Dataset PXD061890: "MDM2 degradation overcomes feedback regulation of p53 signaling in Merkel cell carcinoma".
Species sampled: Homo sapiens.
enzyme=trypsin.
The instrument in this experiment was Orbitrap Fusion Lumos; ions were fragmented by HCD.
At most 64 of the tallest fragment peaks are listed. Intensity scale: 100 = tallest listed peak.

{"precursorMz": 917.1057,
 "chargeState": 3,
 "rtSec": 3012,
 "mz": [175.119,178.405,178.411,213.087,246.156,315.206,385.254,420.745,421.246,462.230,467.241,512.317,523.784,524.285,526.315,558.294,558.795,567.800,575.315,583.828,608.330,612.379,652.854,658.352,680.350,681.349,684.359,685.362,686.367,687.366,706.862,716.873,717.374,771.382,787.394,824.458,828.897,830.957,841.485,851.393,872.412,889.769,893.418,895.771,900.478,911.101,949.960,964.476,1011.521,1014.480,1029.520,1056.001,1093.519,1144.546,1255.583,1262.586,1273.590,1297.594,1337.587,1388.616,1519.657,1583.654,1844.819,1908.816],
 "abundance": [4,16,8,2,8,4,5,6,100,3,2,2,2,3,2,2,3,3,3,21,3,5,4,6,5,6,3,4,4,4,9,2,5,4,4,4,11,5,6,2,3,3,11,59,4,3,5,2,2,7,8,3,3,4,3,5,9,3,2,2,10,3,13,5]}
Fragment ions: 175.119 is y1, 246.156 is y2, 462.230 is y4, 575.315 is y5, 851.393 is y7, 964.476 is y8, 1093.519 is y9, 1337.587 is y11, 1583.654 is y13, 1908.816 is y16, 315.206 is b3^2+, 841.485 is b5, 421.246 is b5^2+, 526.315 is b7^2+, 583.828 is b8^2+, 706.862 is b10^2+, 771.382 is b11^2+, 828.897 is b12^2+, 893.418 is b13^2+, 949.960 is b14^2+, 1014.480 is b15^2+, 1144.546 is b17^2+, 558.294 is y5-NH3, 658.352 is y6-CH4SO, 787.394 is y7-CH4SO, 900.478 is y8-CH4SO, 1029.520 is y9-CH4SO, 1273.590 is y11-CH4SO, 1388.616 is y12-CH4SO, 1519.657 is y13-CH4SO, 1844.819 is y16-CH4SO, 612.379 is b3-NH3, 824.458 is b5-NH3, 895.771 is prec-CH4SO^3+, 911.101 is prec-H2O^3+, 213.087 is PD internal
Best hit: [+304.2071]-PARPDPIDMDEDELEM[+15.9949]LSEAR
Estimated confidence: 0.99
Molecular formula: C108[13C]7H186N28[15N]2O43S2
Calculated monoisotopic mass: 2748.2907 Da
Precursor mass error: +1.7 ppm
Explained intensity: 75%
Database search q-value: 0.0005
Organism: Homo sapiens
Observed mass: 2748.295 Da
Residues whose order the peaks leave open: P1-R3, P4-D5, P6-I7, M9-D10, S18-E19